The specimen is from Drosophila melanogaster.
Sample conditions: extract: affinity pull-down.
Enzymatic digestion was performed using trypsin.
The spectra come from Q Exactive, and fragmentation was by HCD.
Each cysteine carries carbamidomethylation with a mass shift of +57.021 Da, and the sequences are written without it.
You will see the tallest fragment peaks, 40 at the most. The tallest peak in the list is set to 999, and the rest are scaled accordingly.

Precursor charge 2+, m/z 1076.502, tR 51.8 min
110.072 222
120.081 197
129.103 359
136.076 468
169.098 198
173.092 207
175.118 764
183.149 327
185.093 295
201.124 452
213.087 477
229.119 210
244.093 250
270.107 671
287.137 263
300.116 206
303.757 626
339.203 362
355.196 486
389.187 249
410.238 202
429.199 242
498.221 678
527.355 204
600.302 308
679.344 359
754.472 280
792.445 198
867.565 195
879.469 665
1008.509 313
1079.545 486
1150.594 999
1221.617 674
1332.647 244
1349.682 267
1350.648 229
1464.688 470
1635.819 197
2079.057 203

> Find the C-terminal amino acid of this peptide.
Arginine (R)

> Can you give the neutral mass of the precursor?
Evaluating 2 × (m/z − 1.00728) gives 2150.989 Da.

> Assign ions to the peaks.
ion	m/z
y1 +R	175.118
y6	679.344
y7 +L	792.445
y8 +S	879.469
y9 +E	1008.509
y10 +A	1079.545
y11 +A	1150.594
y12 +A	1221.617
y13 +Q	1349.682
y14 +D	1464.688
y13-NH3	1332.647
internal-PDG	270.107
internal-SPD	300.116
internal-PDGLD	498.221
Imm-F	120.081

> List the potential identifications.
MSSPDGLDQAAAESLGNSFVR
Estimated confidence: 0.99

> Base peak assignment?
The ion y11 gives the peak at m/z 1150.594; it corresponds to the last 11 residues (AAESLGNSFVR), charge 1+.

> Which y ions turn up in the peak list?
y1, y6, y7, y8, y9, y10, y11, y12, y13 and y14.

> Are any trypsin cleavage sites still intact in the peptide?
No missed cleavages.

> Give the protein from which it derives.
Acetyl-CoA carboxylase, isoform A (Acc, A1Z784), residues 1332 to 1352.